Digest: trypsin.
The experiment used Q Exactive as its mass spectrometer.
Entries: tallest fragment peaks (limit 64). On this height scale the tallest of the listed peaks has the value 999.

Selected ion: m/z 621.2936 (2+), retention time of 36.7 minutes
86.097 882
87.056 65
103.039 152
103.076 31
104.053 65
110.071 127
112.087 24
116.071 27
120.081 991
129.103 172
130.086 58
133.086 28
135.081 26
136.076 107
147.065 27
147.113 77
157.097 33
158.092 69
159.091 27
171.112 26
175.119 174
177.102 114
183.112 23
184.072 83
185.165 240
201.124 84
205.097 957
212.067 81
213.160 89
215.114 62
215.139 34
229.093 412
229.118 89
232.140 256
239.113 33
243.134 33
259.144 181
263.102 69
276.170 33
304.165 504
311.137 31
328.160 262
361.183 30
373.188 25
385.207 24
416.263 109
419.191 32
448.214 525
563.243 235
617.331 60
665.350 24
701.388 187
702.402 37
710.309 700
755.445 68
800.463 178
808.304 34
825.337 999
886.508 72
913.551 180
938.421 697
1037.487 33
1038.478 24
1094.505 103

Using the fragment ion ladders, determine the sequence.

Neutral mass 1240.573 Da (precursor m/z 621.2936, 2+).

The y ladder begins at 19.018 (water plus a proton) and is read from the C-terminus:
y1 175.119: +156.101 = R
y2 232.140: +57.021 = G
y3 361.183: +129.043 = E
y4 448.214: +87.031 = S
y5 563.243: +115.029 = D
y6 710.309: +147.066 = F
y7 825.337: +115.028 = D
y8 938.421: +113.084 = L/I
y9 1037.487: +99.066 = V
y10 1094.505: +57.018 = G
Gap from the last y ion to MH+: 147.07 = F

b series, read from the N-terminus, beginning at a proton (1.007):
b2 205.097: +204.090 = possibly F + G
b3 304.165: +99.068 = V

Matched peptide: FGVIDFDSEGR. Calculated mass: 1240.572 Da. The mass differences alone cannot distinguish L from I.

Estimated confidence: almost certain, 99%
Peak assignments: 825.337 [y7] | 120.081 [immonium F] | 205.097 [b2] | 86.097 [immonium L/I] | 710.309 [y6] | 938.421 [y8] | 448.214 [y4] | 304.165 [b3] | 232.140 [y2] | 185.165 [int. VI-CO] | 563.243 [y5] | 175.119 [y1] | 129.103 [int. GV-CO] | 177.102 [a2] | 1094.505 [y10] | 213.160 [int. VI] | 229.118 [int. ID] | 201.124 [int. ID-CO] | 263.102 [int. DF] | 158.092 [y1-NH3] | 215.114 [y2-NH3] | 808.304 [y7-NH3] | 1037.487 [y9] | 157.097 [int. GV] | 276.170 [a3] | 361.183 [y3] | 112.087 [immonium R-NH3] | 385.207 [int. GVID]